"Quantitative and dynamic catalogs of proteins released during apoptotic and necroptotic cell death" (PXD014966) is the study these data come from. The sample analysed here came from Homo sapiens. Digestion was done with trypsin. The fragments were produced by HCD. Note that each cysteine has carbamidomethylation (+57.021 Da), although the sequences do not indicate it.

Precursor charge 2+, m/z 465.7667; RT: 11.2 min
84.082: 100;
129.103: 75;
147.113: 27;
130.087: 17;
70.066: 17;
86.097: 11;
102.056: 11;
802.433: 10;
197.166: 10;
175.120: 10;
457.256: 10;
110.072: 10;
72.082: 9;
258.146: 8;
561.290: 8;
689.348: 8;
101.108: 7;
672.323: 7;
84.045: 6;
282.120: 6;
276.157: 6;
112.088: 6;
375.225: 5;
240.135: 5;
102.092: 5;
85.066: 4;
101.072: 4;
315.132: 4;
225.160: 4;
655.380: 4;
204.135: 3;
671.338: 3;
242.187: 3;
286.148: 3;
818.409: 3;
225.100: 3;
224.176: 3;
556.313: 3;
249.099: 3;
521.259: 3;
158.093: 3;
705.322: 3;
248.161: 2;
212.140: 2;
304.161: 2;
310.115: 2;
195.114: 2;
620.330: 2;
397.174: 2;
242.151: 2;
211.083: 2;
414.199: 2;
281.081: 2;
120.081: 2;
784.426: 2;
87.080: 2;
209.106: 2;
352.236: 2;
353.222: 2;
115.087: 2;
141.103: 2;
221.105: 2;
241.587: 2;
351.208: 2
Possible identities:
- KLQGEVEK - confident, 99%
Formula: C40H71N11O14 | Monoisotopic mass: 929.5182 Da | Mass error: +0.7 ppm | Cleavages seen: 6 of 7 | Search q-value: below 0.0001 | Protein: Prefoldin subunit 6 (PFDN6, O15212) | Species: Homo sapiens | Observed mass: 929.519 Da
Marked peaks:
72.082	Imm-V
84.045	Imm-E-H2O
84.082	Imm-K-NH3
86.097	Imm-L/I
101.072	Imm-Q
101.108	a1+
102.056	Imm-E
129.103	y1-H2O+
130.087	y1-NH3+
147.113	y1+
224.176	b2-H2O+
225.160	b2-NH3+
242.187	b2+
258.146	y2-H2O+
276.157	y2+
315.132	int(QGE)
352.236	b3-H2O+
353.222	b3-NH3+
375.225	y3+
414.199	int(QGEV)
457.256	precursor-NH3++
556.313	b5+
561.290	y5+
655.380	b6+
671.338	y6-H2O+
672.323	y6-NH3+
689.348	y6+
784.426	b7+
802.433	y7+